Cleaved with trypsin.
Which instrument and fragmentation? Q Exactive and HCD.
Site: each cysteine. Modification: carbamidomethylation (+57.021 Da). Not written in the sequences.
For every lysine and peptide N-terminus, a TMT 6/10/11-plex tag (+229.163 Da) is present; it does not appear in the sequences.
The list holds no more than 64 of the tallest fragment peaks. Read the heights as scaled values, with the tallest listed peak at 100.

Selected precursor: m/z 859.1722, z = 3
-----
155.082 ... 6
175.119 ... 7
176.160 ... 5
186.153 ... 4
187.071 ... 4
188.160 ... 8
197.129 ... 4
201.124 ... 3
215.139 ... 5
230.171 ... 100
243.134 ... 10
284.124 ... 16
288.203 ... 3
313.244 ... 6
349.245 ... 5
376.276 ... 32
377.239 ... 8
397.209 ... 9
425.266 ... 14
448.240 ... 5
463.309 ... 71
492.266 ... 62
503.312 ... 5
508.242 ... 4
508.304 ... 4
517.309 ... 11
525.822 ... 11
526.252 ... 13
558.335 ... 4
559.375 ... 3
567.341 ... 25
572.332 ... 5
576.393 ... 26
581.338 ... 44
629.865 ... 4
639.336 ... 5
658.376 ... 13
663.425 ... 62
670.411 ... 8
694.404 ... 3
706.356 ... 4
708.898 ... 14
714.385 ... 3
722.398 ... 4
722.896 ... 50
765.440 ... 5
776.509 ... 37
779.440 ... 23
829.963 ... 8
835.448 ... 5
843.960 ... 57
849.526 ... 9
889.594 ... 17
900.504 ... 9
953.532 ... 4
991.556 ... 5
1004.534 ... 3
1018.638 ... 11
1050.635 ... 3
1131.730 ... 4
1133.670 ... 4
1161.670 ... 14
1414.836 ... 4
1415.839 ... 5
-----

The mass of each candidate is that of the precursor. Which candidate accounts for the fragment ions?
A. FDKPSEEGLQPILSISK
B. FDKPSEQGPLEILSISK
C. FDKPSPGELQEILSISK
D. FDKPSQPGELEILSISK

Candidate D.

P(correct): 0.99
Fragment ions: internal PG 155.08; internal GE 187.07; internal LS 201.12; internal EL-CO 215.14; cleaved tag 230.17; internal EL 243.13; internal PGE 284.12; a1 349.25; y1 376.28; b1 377.24; internal PGEL 397.21; b3^2+ 425.27; y2 463.31; b2 492.27; b5-H2O^2+ 508.30; b5^2+ 517.31; internal PGELE 526.25; b6-H2O^2+ 572.33; y3 576.39; b6^2+ 581.34; b7^2+ 629.87; internal PGELEI 639.34; b8^2+ 658.38; y4 663.43; internal KPSQ 670.41; b9-NH3^2+ 714.39; b9^2+ 722.90; y5 776.51; b10^2+ 779.44; b11-NH3^2+ 835.45; b11^2+ 843.96; b3 849.53; y6 889.59; b12^2+ 900.50; b14-H2O^2+ 991.56; y7 1018.64; y8 1131.73; a6 1133.67; b6 1161.67; y11 1414.84; y11 M+1 1415.84